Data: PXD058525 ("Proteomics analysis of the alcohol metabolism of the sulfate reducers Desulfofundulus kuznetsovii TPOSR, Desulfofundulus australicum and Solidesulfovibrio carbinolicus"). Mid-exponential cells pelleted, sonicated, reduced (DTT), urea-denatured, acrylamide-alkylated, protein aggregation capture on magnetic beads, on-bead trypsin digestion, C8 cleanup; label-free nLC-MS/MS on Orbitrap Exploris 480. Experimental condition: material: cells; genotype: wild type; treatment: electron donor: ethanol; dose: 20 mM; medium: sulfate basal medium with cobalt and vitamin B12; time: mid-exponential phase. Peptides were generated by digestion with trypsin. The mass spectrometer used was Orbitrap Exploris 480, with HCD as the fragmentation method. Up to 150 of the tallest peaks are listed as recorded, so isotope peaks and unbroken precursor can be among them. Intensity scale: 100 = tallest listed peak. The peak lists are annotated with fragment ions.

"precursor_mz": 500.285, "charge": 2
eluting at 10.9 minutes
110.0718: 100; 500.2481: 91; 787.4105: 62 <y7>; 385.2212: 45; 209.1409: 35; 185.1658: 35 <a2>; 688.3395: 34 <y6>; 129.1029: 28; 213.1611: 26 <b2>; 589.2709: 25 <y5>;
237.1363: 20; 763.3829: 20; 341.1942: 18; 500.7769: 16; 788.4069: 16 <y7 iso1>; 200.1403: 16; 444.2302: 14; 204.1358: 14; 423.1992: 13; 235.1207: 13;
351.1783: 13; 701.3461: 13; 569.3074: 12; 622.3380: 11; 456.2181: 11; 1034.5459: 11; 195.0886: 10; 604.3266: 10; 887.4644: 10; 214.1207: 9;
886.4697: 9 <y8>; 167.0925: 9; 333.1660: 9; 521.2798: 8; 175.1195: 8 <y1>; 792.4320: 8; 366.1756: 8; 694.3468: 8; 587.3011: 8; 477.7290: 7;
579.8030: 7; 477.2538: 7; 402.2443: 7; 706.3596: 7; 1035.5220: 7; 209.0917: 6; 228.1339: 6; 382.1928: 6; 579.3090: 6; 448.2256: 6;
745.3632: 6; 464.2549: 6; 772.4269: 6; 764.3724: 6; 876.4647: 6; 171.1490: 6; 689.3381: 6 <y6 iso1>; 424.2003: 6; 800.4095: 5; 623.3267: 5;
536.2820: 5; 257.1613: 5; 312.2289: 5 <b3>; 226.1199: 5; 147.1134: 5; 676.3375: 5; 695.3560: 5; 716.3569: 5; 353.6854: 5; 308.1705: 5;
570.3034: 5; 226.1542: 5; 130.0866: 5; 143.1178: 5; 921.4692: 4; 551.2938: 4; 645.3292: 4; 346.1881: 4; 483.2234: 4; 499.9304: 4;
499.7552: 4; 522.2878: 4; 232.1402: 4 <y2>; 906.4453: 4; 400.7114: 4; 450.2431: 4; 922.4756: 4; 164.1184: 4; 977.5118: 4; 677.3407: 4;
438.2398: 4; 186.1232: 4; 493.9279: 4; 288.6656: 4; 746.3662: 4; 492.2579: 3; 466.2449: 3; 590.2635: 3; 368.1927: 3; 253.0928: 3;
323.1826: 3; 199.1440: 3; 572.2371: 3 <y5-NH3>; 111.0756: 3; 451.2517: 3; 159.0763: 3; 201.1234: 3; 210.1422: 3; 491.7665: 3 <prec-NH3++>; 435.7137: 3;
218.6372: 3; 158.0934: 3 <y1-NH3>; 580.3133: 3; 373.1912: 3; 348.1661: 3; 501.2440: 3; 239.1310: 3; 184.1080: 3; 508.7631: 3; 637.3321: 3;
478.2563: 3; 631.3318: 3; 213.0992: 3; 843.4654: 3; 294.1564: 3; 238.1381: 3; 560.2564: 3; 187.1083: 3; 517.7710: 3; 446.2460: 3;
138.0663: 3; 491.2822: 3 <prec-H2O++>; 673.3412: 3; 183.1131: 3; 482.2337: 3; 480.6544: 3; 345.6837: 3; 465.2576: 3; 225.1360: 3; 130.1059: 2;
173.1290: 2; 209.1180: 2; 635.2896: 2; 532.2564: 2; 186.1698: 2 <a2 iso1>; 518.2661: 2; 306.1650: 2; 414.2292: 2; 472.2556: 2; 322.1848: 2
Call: IVVVNNEGR (0.98)
PTMs: none; Formula: C42H74N14O14; Intensity explained: 19%; Bonds covered: 6 of 8; Protein: Hydrolase (C3Y92_01010, A0A4V0YRD3); Residues: 107-115; Neutral mass: 998.555 Da; Order not shown by the fragments: N5-E7